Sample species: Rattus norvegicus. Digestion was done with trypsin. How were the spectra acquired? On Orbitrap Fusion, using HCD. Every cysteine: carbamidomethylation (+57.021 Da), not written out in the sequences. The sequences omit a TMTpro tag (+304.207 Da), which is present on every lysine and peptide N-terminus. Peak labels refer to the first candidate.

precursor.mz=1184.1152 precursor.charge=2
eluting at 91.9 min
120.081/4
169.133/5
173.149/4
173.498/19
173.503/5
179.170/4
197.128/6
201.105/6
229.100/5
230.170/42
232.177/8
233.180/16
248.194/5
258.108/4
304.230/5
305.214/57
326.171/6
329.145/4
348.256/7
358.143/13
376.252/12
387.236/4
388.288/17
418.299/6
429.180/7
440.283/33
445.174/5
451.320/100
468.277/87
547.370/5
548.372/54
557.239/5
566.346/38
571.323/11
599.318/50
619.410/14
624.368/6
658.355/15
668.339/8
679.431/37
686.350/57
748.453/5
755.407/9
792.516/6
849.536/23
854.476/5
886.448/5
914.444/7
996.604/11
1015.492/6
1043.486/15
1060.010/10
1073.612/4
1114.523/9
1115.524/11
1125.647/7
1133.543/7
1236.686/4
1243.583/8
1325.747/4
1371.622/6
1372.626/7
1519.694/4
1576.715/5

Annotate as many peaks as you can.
{"y1": 451.32, "y2": 566.35, "y3": 679.43, "y4": 792.52, "y5": 849.54, "y6": 996.60, "y7": 1125.65, "b1": 468.28, "b2": 599.32, "b3": 686.35, "b5": 914.44, "b6": 1043.49, "b7": 1114.52, "b9": 1371.62, "y8-NH3": 1236.69, "b3-H2O": 668.34, "a1": 440.28, "a2": 571.32, "a3": 658.36, "a5": 886.45, "a6": 1015.49, "internal PM-CO": 201.11, "internal PM": 229.10, "internal QE": 258.11, "internal EAQ": 329.15, "internal PME": 358.14, "internal PMEA": 429.18, "internal SPME": 445.17, "internal PMEAQ": 557.24, "imm. F": 120.08, "cleaved tag": 305.21, "b7 isotope": 1115.52, "b9 isotope": 1372.63}

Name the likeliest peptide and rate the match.
1. YMSPMEAQEFGILDK	0.99

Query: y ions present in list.
y1, y2, y3, y4, y5, y6 and y7.

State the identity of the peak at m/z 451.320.
Assignment for m/z 451.320: y1, i.e. the last residue (K), charge 1+.